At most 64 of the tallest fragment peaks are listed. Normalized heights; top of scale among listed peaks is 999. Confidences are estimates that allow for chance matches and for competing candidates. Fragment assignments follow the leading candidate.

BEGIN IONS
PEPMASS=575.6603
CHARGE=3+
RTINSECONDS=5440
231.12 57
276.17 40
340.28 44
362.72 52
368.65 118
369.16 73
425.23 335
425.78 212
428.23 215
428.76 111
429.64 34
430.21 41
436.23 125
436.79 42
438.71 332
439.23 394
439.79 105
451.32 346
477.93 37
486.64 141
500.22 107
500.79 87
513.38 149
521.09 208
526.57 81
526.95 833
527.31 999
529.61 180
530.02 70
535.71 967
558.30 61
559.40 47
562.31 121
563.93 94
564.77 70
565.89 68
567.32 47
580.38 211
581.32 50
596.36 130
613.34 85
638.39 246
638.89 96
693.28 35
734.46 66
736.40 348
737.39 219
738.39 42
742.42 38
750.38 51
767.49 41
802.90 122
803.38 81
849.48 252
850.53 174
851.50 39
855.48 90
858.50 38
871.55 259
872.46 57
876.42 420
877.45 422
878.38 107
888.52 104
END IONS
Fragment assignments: [(276.17, "y2"), (876.42, "y8"), (439.23, "y8^2"), (736.40, "b5"), (849.48, "b6"), (580.38, "a3"), (850.53, "b6 isotope")]
First choice: (tmtpro)-GVFAGLPSPFTATR
Confidence: fairly high, 90%
Chemical formula: C74[13C]7H126N18[15N]2O21 | Precursor mass error: +0.5 ppm | Intensity explained: 17% | Bond coverage: 3 of 13 | Order not fixed by the main ion series: G1-G5, P7-A12, T13-R14

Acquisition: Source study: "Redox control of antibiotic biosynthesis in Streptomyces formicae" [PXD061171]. This sample is of Streptomyces formicae origin. Recorded for this sample: material: whole-cell biomass; medium: SFM agar; time: 5 days growth. The protease used was trypsin. Fragmentation by CID; spectra measured on Orbitrap Eclipse. Fragment tolerance: 0.5 m/z.